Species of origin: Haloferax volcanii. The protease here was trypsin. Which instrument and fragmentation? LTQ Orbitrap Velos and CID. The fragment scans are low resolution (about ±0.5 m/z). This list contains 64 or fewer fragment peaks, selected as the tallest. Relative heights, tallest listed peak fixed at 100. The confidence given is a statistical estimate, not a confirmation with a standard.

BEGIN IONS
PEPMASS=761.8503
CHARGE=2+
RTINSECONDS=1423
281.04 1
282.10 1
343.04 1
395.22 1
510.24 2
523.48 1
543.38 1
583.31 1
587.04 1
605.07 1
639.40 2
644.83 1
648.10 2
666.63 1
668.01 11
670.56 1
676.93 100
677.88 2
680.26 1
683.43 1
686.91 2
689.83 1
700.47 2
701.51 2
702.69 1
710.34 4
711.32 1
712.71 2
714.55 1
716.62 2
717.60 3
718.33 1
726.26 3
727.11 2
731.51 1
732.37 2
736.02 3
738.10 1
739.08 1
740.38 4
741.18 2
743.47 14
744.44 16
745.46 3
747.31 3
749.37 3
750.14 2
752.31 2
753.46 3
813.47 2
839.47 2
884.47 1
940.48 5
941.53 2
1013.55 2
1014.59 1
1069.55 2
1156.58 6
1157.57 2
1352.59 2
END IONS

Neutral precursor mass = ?
1521.686 Da, found by subtracting 1.00728 from the m/z and multiplying the difference by 2.

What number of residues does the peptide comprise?
The peptide has 14 residues.

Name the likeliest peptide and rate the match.
- VAPVSETEAEDM[Oxidation]TK 99%

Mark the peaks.
y4 = 510.24; y6 = 710.34; y7 = 839.47; y8 = 940.48; y9 = 1069.55; y10 = 1156.58; y12 = 1352.59; y12²⁺ = 676.93; b8 = 813.47; b9 = 884.47; b10 = 1013.55; y12-H2O²⁺ = 668.01; y6+i = 711.32; y8+i = 941.53; b10+i = 1014.59; y10+i = 1157.57

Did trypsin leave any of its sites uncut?
No site was missed.

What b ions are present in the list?
b8, b9 and b10.

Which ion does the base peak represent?
m/z 676.93 = y12²⁺; the last 12 residues (PVSETEAEDMTK), charge 2+.

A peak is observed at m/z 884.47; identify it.
Peak at m/z 884.47, assigned b9: the first 9 residues (VAPVSETEA), charge 1+.